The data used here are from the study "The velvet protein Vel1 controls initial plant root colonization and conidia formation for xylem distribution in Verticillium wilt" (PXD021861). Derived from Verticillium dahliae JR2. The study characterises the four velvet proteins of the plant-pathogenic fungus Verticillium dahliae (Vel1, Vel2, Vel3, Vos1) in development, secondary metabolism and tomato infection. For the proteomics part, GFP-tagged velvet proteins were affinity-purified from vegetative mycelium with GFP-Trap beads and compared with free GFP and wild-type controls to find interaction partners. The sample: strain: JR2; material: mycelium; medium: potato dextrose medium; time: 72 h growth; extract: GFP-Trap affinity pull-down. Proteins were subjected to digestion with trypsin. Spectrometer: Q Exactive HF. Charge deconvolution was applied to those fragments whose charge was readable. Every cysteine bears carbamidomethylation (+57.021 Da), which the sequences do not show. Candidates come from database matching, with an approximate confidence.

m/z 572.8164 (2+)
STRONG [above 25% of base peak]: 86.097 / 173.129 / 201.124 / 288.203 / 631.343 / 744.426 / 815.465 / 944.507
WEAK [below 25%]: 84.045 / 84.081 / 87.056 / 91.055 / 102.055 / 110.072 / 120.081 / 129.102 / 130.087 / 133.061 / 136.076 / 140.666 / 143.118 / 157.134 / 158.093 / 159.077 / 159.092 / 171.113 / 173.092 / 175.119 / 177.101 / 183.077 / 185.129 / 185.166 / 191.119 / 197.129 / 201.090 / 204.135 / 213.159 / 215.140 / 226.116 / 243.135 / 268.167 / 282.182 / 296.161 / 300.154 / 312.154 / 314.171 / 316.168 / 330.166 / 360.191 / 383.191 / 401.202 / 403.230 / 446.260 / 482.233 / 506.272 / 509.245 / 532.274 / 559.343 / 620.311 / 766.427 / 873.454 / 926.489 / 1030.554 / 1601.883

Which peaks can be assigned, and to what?
- 84.045: Imm-E-H2O
- 86.097: Imm-L/I
- 102.055: Imm-E
- 157.134: int(AL-CO)
- 158.093: y1-NH3
- 173.129: a2
- 175.119: y1
- 185.129: int(AL)
- 185.166: int(LV-CO)
- 201.124: b2
- 213.159: int(LV)
- 215.140: int(LE-CO)
- 243.135: int(LE)
- 288.203: y2
- 296.161: int(LEA-H2O)
- 312.154: b3-H2O
- 314.171: int(LEA)
- 330.166: b3
- 383.191: b4-H2O
- 401.202: b4
- 403.230: y3
- 532.274: y4
- 631.343: y5
- 744.426: y6
- 815.465: y7
- 926.489: y8-H2O
- 944.507: y8

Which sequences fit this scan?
{"SLEALVEDIR": "almost certain, 99%"}

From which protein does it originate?
Riboflavin kinase (BJF96_g2902, A0A366P7M9), residues 157 to 166.

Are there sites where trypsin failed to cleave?
Zero.

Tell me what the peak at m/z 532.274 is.
m/z 532.274 represents y4, namely the last 4 residues (EDIR), charge 1+.